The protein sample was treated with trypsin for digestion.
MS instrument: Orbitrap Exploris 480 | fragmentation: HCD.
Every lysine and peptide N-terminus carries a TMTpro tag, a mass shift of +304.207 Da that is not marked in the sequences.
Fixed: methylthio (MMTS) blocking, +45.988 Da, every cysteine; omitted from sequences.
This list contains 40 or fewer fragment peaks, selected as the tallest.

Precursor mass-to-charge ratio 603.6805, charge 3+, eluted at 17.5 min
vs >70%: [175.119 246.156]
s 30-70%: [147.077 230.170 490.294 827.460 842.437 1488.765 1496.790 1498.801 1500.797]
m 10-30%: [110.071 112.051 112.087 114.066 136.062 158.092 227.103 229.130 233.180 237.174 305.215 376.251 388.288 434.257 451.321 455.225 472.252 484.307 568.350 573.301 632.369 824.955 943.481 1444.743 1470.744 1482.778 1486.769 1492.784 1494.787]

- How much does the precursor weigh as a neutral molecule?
  The expression (m/z − 1.00728) × 3 evaluates to 1808.020 Da.

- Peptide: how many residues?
  Number of residues: 11.

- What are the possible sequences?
  - EKTPATTPEAR: very high, 99%

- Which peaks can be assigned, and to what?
  112.087 immonium R-17, 158.092 y1-17, 175.119 y1, 229.130 y2-17, 246.156 y2, 305.215 whole tag, 434.257 b1, 455.225 y4-17, 472.252 y4, 484.307 b3^2, 568.350 b5^2, 573.301 y5, 842.437 y8, 943.481 y9